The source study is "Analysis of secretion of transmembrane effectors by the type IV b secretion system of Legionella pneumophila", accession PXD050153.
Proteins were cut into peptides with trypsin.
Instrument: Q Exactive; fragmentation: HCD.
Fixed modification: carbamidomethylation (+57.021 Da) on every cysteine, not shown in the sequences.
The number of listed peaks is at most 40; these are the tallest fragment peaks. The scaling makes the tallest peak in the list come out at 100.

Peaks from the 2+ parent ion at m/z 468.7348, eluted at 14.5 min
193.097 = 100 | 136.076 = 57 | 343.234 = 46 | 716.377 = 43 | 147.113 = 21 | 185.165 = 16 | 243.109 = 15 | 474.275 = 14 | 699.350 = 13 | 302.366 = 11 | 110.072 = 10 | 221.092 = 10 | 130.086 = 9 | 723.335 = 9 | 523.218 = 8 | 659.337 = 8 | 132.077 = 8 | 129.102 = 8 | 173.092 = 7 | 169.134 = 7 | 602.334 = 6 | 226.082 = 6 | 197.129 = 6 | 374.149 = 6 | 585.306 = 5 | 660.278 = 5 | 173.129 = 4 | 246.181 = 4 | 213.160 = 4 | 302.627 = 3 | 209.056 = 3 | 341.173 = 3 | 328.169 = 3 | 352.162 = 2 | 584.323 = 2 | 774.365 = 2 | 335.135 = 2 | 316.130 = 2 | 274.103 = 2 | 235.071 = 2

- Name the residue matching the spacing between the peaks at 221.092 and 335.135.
  Difference 114.043, in line with asparagine (N) (residue mass 114.043).

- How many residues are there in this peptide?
  Residues: 8.

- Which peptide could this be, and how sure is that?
  GYNQMPVK
How sure: very high, 99%
Runners-up: nothing close

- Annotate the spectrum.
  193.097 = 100 a2 | 136.076 = 57 Y immonium | 343.234 = 46 y3 | 716.377 = 43 y6 | 147.113 = 21 y1 | 185.165 = 16 unknown | 243.109 = 15 int NQ | 474.275 = 14 y4 | 699.350 = 13 y6-NH3 | 302.366 = 11 unknown | 110.072 = 10 unknown | 221.092 = 10 b2 | 130.086 = 9 y1-NH3 | 723.335 = 9 unknown | 523.218 = 8 unknown | 659.337 = 8 unknown | 132.077 = 8 unknown | 129.102 = 8 y1-H2O | 173.092 = 7 unknown | 169.134 = 7 int PV-CO | 602.334 = 6 y5 | 226.082 = 6 unknown | 197.129 = 6 int PV | 374.149 = 6 int NQM | 585.306 = 5 y5-NH3 | 660.278 = 5 unknown | 173.129 = 4 unknown | 246.181 = 4 y2 | 213.160 = 4 unknown | 302.627 = 3 unknown | 209.056 = 3 unknown | 341.173 = 3 unknown | 328.169 = 3 int MPV | 352.162 = 2 unknown | 584.323 = 2 unknown | 774.365 = 2 unknown | 335.135 = 2 b3 | 316.130 = 2 unknown | 274.103 = 2 unknown | 235.071 = 2 unknown